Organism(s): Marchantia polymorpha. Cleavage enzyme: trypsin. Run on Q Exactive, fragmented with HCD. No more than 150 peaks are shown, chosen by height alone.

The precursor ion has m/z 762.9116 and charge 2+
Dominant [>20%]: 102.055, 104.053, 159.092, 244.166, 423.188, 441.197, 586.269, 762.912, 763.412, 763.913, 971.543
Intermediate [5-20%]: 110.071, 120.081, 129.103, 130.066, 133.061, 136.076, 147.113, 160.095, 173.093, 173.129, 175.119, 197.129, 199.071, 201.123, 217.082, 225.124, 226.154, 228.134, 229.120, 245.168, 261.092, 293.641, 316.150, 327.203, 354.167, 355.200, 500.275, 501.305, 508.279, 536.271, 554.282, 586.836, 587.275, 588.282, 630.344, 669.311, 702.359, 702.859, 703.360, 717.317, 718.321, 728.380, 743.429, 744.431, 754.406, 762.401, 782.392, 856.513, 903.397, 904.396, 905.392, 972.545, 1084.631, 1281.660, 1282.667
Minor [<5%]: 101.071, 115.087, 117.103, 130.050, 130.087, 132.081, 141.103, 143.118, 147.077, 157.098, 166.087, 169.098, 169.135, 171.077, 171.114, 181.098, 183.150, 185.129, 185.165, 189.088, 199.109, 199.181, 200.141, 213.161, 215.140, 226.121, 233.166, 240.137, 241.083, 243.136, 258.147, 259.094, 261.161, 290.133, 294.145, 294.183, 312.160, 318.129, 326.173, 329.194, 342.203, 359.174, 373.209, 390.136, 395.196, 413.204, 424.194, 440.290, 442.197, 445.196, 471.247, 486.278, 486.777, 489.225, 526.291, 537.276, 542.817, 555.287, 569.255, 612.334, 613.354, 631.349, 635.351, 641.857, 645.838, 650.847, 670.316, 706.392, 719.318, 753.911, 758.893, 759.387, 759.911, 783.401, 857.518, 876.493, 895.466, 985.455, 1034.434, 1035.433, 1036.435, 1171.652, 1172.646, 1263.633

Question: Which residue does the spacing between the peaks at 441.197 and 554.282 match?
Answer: A gap of 113.085 fits leucine or isoleucine (L/I), residue mass 113.084.

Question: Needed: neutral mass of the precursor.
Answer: 1523.809 Da = 2 × (m/z − 1.00728).

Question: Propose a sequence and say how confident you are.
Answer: (-17.03)-QLESIDIIEKEPK
P(correct): 99%

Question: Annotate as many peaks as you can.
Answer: 147.113 y(1) +K | 244.166 y(2) +P | 373.209 y(3) +E | 501.305 y(4) +K | 630.344 y(5) +E | 743.429 y(6) +I | 856.513 y(7) +I | 971.543 y(8) +D | 486.278 y(8)++ | 1084.631 y(9) +I | 542.817 y(9)++ | 1171.652 y(10) +S | 650.847 y(11)++ +E | 225.124 b(2) +(-17.03)-QL | 354.167 b(3) +E | 441.197 b(4) +S | 554.282 b(5) +I | 669.311 b(6) +D | 782.392 b(7) +I | 1281.660 b(11) | 129.103 y(1)-H2O | 130.087 y(1)-NH3 | 226.154 y(2)-H2O | 355.200 y(3)-H2O | 612.334 y(5)-H2O | 423.188 b(4)-H2O | 536.271 b(5)-H2O | 197.129 a(2) | 326.173 a(3) | 413.204 a(4) | 526.291 a(5) | 753.911 parent-H2O++ | 754.406 parent-NH3++ | 762.912 parent++ | 173.129 internal SI-CO | 189.088 internal ES-CO | 199.071 internal ES-H2O | 201.123 internal SI | 215.140 internal LE-CO | 217.082 internal ES | 229.120 internal ID | 240.137 internal EK-H2O | 243.136 internal LE | 258.147 internal EK | 316.150 internal SID | 342.203 internal IDI | 445.196 internal ESID | 471.247 internal DIIE | 500.275 internal IEKE | 101.071 immonium Q | 102.055 immonium E | 245.168 y(2) 13C | 424.194 b(4)-H2O 13C | 442.197 b(4) 13C | 486.777 y(8)++ 13C | 537.276 b(5)-H2O 13C | 555.287 b(5) 13C | 631.349 y(5) 13C | 670.316 b(6) 13C | 744.431 y(6) 13C | 763.412 parent++ 13C | 763.913 parent++ 13C2 | 783.401 b(7) 13C | 857.518 y(7) 13C | 972.545 y(8) 13C | 1172.646 y(10) 13C | 1282.667 b(11) 13C

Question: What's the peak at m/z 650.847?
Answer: m/z 650.847 is identified as y(11)++, representing the last 11 residues (ESIDIIEKEPK), charge 2+.

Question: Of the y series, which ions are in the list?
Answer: y1, y2, y3, y4, y5, y6, y7, y8, y9, y10 and y11.